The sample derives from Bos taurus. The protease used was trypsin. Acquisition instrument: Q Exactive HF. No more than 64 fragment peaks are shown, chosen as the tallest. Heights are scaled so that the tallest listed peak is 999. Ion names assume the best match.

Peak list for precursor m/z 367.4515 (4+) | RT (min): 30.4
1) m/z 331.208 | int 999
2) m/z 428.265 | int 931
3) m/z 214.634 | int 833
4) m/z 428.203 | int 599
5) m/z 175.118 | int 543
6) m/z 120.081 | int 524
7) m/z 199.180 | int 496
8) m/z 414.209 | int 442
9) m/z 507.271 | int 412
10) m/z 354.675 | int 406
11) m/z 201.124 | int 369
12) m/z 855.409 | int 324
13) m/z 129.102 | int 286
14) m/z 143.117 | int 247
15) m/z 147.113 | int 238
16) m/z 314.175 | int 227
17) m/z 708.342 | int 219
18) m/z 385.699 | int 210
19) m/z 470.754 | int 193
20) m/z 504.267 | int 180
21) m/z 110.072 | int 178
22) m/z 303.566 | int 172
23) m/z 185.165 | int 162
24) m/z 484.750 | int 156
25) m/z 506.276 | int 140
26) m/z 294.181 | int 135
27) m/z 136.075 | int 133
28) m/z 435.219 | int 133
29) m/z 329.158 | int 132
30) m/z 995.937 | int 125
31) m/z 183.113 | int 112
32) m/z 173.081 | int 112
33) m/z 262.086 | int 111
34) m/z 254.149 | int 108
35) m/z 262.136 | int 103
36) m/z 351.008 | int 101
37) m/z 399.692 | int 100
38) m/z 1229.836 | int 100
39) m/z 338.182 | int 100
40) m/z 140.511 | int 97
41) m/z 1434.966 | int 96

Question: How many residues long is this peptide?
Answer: 13 residues in total.

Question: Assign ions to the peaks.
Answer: {"175.118": "y1 +R", "331.208": "y3 +GV", "428.265": "y4 +P", "214.634": "y4 2+", "708.342": "b6", "354.675": "b6 2+", "855.409": "b7 +F", "428.203": "b7 2+", "484.750": "b8 2+ +L", "143.117": "a2", "254.149": "internal PGV", "110.072": "imm. H", "120.081": "imm. F"}

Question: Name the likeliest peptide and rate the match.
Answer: AVHERDFLAPGVR - 99%